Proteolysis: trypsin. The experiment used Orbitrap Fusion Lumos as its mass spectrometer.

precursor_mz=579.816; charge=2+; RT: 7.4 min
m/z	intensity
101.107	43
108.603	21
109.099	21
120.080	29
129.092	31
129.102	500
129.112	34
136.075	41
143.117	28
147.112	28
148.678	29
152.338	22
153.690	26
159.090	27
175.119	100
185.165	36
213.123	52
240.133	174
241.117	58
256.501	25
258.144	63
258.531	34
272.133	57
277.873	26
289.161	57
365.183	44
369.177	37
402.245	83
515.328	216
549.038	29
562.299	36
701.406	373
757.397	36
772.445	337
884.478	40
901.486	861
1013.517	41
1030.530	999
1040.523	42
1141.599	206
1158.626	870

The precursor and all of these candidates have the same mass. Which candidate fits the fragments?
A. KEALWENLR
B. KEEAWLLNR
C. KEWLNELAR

B: KEEAWLLNR. Matches (b and y ions) = 6 for A, 9 for B and 4 for C.

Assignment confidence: very high
Explained peaks:
* 1030.530 = y8
* 1158.626 = parent
* 901.486 = y7
* 701.406 = y5
* 772.445 = y6
* 515.328 = y4
* 240.133 = b2-H2O
* 175.119 = y1
* 402.245 = y3
* 258.144 = b2
* 241.117 = b2-NH3
* 272.133 = y2-NH3
* 289.161 = y2
* 101.107 = a1
* 369.177 = b3-H2O
* 129.112 = imm. R
* 159.090 = imm. W